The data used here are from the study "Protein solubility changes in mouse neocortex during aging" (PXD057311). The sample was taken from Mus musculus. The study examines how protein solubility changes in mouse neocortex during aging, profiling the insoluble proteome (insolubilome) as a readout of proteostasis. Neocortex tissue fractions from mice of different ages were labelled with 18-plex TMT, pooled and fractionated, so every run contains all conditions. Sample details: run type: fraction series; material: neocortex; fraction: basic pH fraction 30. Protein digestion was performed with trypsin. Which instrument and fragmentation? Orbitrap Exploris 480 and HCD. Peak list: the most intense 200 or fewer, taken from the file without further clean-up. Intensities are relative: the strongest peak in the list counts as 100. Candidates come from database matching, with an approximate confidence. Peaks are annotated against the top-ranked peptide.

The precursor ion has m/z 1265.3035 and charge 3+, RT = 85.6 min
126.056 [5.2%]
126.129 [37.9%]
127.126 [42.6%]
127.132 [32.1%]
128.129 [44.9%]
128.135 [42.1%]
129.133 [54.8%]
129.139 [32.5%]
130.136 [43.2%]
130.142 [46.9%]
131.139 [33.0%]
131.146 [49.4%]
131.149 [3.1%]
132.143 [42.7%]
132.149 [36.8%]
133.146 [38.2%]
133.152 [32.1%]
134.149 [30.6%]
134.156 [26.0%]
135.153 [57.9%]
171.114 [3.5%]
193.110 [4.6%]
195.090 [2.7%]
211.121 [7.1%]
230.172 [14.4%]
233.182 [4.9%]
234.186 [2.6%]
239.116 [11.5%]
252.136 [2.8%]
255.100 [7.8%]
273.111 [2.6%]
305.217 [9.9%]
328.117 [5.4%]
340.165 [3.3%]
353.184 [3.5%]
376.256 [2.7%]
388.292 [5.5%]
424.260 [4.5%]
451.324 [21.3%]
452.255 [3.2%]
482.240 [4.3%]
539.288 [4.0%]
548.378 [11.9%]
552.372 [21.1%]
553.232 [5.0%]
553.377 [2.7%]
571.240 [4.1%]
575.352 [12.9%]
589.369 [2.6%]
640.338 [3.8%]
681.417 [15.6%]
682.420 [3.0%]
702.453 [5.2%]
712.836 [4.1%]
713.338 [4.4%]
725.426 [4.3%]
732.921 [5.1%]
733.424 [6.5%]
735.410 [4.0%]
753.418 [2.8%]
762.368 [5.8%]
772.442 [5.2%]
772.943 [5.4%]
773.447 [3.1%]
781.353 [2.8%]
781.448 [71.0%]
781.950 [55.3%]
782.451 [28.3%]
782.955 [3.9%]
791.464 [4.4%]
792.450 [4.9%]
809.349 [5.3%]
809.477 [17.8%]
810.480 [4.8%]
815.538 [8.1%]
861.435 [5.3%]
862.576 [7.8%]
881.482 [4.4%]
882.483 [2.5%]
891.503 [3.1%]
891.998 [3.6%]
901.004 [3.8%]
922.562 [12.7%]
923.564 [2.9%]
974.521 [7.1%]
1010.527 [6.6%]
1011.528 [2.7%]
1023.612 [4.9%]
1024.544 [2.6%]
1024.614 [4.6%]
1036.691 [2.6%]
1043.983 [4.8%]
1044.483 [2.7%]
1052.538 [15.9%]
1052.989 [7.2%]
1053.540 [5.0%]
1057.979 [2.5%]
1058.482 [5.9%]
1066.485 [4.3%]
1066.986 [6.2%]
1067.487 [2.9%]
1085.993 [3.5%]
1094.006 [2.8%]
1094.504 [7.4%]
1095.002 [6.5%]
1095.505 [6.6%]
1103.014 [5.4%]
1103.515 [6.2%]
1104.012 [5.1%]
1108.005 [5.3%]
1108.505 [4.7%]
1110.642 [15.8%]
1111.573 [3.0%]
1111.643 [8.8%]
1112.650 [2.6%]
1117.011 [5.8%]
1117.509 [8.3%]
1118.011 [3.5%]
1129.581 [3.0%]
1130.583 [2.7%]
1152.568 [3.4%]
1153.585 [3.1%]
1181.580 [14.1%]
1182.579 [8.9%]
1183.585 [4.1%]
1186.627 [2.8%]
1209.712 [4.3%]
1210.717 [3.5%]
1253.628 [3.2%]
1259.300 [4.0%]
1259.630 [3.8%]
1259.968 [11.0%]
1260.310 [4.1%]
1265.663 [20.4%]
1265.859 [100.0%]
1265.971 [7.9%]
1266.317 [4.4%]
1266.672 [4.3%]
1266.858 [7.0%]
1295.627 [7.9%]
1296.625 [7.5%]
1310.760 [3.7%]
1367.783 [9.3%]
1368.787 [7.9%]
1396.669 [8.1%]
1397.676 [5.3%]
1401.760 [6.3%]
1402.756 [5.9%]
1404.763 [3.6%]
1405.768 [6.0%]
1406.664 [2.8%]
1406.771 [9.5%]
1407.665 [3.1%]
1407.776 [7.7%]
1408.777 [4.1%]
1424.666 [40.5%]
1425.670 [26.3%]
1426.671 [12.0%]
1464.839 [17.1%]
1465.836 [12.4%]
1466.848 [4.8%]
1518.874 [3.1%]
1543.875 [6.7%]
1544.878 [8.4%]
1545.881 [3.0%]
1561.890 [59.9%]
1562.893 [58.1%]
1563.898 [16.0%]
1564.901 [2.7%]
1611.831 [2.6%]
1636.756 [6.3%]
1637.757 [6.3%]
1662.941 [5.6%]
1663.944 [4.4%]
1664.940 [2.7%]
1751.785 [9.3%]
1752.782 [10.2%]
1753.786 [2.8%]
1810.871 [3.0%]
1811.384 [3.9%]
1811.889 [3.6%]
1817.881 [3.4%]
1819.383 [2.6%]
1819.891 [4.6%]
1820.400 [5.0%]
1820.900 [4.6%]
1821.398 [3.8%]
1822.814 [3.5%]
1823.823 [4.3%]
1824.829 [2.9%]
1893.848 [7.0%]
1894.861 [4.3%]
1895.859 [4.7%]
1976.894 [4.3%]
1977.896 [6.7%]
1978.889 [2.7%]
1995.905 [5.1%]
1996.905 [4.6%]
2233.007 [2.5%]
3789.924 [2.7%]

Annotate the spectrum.
451.324 [y1 +K(+304.21)], 552.372 [y2 +T], 681.417 [y3 +E], 809.477 [y4 +Q], 922.562 [y5 +L], 1023.612 [y6 +T], 1110.642 [y7 +S], 1209.712 [y8 +V], 1310.760 [y9 +T], 1367.783 [y10 +G], 1464.839 [y11 +P], 732.921 [y11^2+], 1561.890 [y12 +P], 781.448 [y12^2+], 1662.941 [y13 +T], 273.111 [b2 +(+42.01)-TE], 1052.538 [b6], 1181.580 [b7 +E], 1295.627 [b8 +N], 1424.666 [b9 +E], 712.836 [b9^2+], 1636.756 [b11 +PD], 1751.785 [b12 +D], 1822.814 [b13 +A], 1893.848 [b14 +A], 1066.485 [b16^2+ +TH], 2233.007 [b17 +T], 1117.011 [b17^2+], 791.464 [y4-18], 792.450 [y4-17], 1543.875 [y12-18], 772.442 [y12-18^2+], 891.503 [y14-18^2+], 255.100 [b2-18], 1406.664 [b9-18], 1976.894 [b15-18], 1057.979 [b16-17^2+], 1108.005 [b17-18^2+], 1024.544 [a6], 1153.585 [a7], 1396.669 [a9], 1259.300 [precursor-18^3+], 211.121 [internal TH-28], 239.116 [internal TH], 252.136 [internal PPG], 328.117 [internal PDD], 340.165 [internal THT], 353.184 [internal TPPG], 452.255 [internal PPGTV], 539.288 [internal PPGTVS], 571.240 [internal PDDAAT], 305.217 [tag ion], 126.129 [tag reporter], 127.126 [tag reporter], 127.132 [tag reporter], 128.129 [tag reporter], 128.135 [tag reporter], 129.133 [tag reporter], 129.139 [tag reporter], 130.136 [tag reporter], 130.142 [tag reporter], 131.139 [tag reporter], 131.146 [tag reporter], 131.149 [tag reporter], 132.143 [tag reporter], 132.149 [tag reporter], 133.146 [tag reporter], 133.152 [tag reporter], 134.149 [tag reporter], 134.156 [tag reporter], 135.153 [tag reporter], 553.377 [y2 isotope], 682.420 [y3 isotope], 713.338 [b9^2+ isotope], 733.424 [y11^2+ isotope], 772.943 [y12-18^2+ isotope], 773.447 [y12-18^2+ 2nd isotope], 781.950 [y12^2+ isotope], 782.451 [y12^2+ 2nd isotope], 782.955 [y12^2+ 3rd isotope], 810.480 [y4 isotope], 891.998 [y14-18^2+ isotope], 923.564 [y5 isotope], 1024.614 [y6 isotope], 1053.540 [b6 isotope], 1058.482 [b16-17^2+ isotope], 1066.986 [b16^2+ isotope], 1067.487 [b16^2+ 2nd isotope], 1108.505 [b17-18^2+ isotope], 1111.643 [y7 isotope], 1112.650 [y7 2nd isotope], 1117.509 [b17^2+ isotope], 1118.011 [b17^2+ 2nd isotope], 1182.579 [b7 isotope], 1183.585 [b7 2nd isotope], 1210.717 [y8 isotope], 1259.630 [precursor-18^3+ isotope], 1259.968 [precursor-18^3+ 2nd isotope], 1260.310 [precursor-18^3+ 3rd isotope], 1296.625 [b8 isotope], 1368.787 [y10 isotope], 1397.676 [a9 isotope], 1407.665 [b9-18 isotope], 1425.670 [b9 isotope], 1426.671 [b9 2nd isotope], 1465.836 [y11 isotope], 1466.848 [y11 2nd isotope], 1544.878 [y12-18 isotope], 1545.881 [y12-18 2nd isotope], 1562.893 [y12 isotope], 1563.898 [y12 2nd isotope], 1564.901 [y12 3rd isotope], 1637.757 [b11 isotope], 1663.944 [y13 isotope], 1664.940 [y13 2nd isotope], 1752.782 [b12 isotope], 1753.786 [b12 2nd isotope], 1823.823 [b13 isotope], 1824.829 [b13 2nd isotope], 1894.861 [b14 isotope], 1895.859 [b14 2nd isotope], 1977.896 [b15-18 isotope], 1978.889 [b15-18 2nd isotope]

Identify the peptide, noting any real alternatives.
(+42.01)-TEMSEK(+304.21)ENEPDDAATHTPPGTVSTLQETK(+304.21)
Reliability: secure

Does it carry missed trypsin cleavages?
1; cleavage was missed after K6.